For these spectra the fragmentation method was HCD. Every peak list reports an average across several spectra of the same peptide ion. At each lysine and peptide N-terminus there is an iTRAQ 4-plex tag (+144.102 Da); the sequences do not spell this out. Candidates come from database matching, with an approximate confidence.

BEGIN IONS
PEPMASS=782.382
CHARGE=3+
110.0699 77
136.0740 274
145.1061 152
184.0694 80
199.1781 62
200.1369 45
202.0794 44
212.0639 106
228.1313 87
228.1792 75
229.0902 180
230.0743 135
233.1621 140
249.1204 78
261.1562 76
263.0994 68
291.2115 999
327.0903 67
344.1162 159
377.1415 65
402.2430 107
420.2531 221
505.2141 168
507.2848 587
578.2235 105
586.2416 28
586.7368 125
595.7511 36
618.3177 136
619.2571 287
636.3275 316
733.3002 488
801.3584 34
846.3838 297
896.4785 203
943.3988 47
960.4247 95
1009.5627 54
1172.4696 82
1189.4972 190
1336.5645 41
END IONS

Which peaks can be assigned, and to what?
291.2115 → y1 +K
420.2531 → y2 +E
507.2848 → y3 +S
636.3275 → y4 +E
896.4785 → y6 +IF
1009.5627 → y7 +L
505.2141 → b3 +DMN
619.2571 → b4 +N
733.3002 → b5 +N
846.3838 → b6 +L
960.4247 → b7 +N
1189.4972 → b9 +ND
1336.5645 → b10 +F
402.2430 → y2-H2O
618.3177 → y4-H2O
943.3988 → b7-NH3
1172.4696 → b9-NH3
200.1369 → int(NL-CO)
202.0794 → int(ND-CO)
228.1313 → int(NL)
229.0902 → int(NN)
230.0743 → int(ND)
233.1621 → int(FL-CO)
261.1562 → int(FL)
263.0994 → int(DF)
344.1162 → int(NND)
377.1415 → int(NDF)
145.1061 → tag ion

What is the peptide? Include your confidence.
1. DMNNNLNNDFLIFESEK, probability 0.99

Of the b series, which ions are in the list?
b3, b4, b5, b6, b7, b9 and b10.